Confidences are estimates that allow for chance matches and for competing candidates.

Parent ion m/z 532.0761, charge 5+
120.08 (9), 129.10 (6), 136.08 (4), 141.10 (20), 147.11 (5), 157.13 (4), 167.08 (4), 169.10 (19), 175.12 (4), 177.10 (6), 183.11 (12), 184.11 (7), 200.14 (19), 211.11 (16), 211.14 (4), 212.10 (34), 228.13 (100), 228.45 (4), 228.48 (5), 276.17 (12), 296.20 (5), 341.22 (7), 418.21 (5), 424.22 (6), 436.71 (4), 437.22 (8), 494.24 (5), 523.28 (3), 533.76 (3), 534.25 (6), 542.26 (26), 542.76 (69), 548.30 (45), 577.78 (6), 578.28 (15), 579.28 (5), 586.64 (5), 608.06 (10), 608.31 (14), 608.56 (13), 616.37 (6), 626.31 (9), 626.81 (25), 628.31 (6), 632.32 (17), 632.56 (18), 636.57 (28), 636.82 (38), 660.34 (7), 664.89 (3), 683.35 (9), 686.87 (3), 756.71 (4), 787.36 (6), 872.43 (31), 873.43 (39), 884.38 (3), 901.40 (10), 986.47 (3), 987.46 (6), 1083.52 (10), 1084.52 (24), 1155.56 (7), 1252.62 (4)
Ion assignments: 175.12 (y1) | 276.17 (y2) | 579.28 (y5) | 686.87 (y11²⁺) | 548.30 (y13³⁺) | 586.64 (y14³⁺) | 228.13 (b2) | 211.11 (b2-NH3) | 200.14 (a2)
Top hit: LNGTLREDDNRILRPWQSSETR
Reliability: very likely, 90%
Next best: none
Molecular formula: C111H182N38O38; Bond coverage: 7 of 21; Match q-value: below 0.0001; Species: Homo sapiens; Measured neutral mass: 2655.344 Da; Residues the ladder does not order: L1-N2, G3-D8, N10-R11, I12-Q17, S18-E20
Likely also present: INLPAPNPDHVGGYK (3+), giving 147.11 (y1) | 341.22 (b3) | 523.28 (y5) | 872.43 (y8) | 986.47 (y9) | 1083.52 (y10)

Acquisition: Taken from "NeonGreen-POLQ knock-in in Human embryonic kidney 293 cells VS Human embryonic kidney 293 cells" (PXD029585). Organism(s): Homo sapiens. Sample conditions: strain: HEK-293T; material: nuclear extract; extract: mNeonGreen-Trap immunoprecipitation. Peptides were generated by digestion with trypsin. MS/MS on Orbitrap Exploris 480, fragmentation by HCD.